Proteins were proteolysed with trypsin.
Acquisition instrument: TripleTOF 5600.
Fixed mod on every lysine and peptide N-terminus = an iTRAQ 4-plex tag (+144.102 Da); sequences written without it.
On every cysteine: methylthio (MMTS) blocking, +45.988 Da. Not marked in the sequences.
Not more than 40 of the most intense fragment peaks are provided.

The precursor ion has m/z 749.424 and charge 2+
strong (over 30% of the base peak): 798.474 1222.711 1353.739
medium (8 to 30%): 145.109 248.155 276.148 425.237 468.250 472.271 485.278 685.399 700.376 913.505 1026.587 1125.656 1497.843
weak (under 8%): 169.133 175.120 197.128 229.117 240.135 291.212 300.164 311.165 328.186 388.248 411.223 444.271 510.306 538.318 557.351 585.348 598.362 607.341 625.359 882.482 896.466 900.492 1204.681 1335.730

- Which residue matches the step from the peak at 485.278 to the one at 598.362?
  Gap: 113.084 | Match: leucine or isoleucine (L/I) | Residue mass: 113.084

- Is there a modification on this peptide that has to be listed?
  The answer is no.

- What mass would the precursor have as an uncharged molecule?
  1496.833 Da [(m/z − 1.00728) × 2].

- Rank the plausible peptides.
  MPVLDISLPAAAR
Confidence: 0.99
Other possibilities: nothing close

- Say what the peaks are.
  175.120 is y1; 485.278 is y5; 598.362 is y6; 685.399 is y7; 798.474 is y8; 913.505 is y9; 1026.587 is y10; 1125.656 is y11; 1222.711 is y12; 276.148 is b1; 472.271 is b3; 585.348 is b4; 700.376 is b5; 900.492 is b7; 300.164 is y3-NH3; 468.250 is y5-NH3; 896.466 is y9-NH3; 1204.681 is y12-H2O; 882.482 is b7-H2O; 248.155 is a1; 444.271 is a3; 1497.843 is prec; 169.133 is int(PV-CO); 197.128 is int(PV); 229.117 is int(LD); 240.135 is int(PAA); 328.186 is int(VLD); 425.237 is int(PVLD); 538.318 is int(PVLDI); 145.109 is intact tag

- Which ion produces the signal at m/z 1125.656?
  Assignment for m/z 1125.656: y11, i.e. the last 11 residues (VLDISLPAAAR), charge 1+.

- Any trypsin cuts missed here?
  No site was missed.

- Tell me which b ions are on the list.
  b1, b3, b4, b5 and b7.